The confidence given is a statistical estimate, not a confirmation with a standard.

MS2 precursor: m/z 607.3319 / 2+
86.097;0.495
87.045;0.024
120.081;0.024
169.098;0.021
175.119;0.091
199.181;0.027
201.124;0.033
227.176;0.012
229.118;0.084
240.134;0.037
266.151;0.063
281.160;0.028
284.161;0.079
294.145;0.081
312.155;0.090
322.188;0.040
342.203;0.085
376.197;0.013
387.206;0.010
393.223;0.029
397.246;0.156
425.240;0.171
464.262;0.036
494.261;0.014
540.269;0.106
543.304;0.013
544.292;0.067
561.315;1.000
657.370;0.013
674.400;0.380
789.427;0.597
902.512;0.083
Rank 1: (-17.03)-QSIIDLPAAFR (very strong, 99%)
Modified residues: cyclisation to pyroglutamate on the N-terminus | Formula: C56H88N14O16 | Theoretical neutral mass: 1212.6503 Da | Precursor error: -0.8 ppm | From protein: Clustered mitochondria protein homolog (CLU1, A0A444RVN0)
Fragment assignments: 175.119 is y1, 322.188 is y2, 393.223 is y3, 464.262 is y4, 561.315 is y5, 281.160 is y5++, 674.400 is y6, 789.427 is y7, 902.512 is y8, 312.155 is b3, 425.240 is b4, 540.269 is b5, 376.197 is y3-NH3, 544.292 is y5-NH3, 657.370 is y6-NH3, 543.304 is y10-NH3++, 294.145 is b3-H2O, 284.161 is a3, 397.246 is a4, 169.098 is int. PA, 199.181 is int. II-CO, 201.124 is int. SI, 227.176 is int. II, 229.118 is int. ID, 240.134 is int. PAA, 342.203 is int. IID, 387.206 is int. PAAF, 86.097 is L/I immonium, 120.081 is F immonium

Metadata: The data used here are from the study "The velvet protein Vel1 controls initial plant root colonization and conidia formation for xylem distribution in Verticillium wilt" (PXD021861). Source organism: Verticillium dahliae JR2. Conditions of this sample: strain: JR2; material: mycelium; medium: potato dextrose medium; time: 72 h growth; extract: GFP-Trap affinity pull-down. The proteins were cleaved with trypsin. What were the spectra measured on? Q Exactive HF. Fragments with a clear isotope pattern were recalculated as singly charged ions.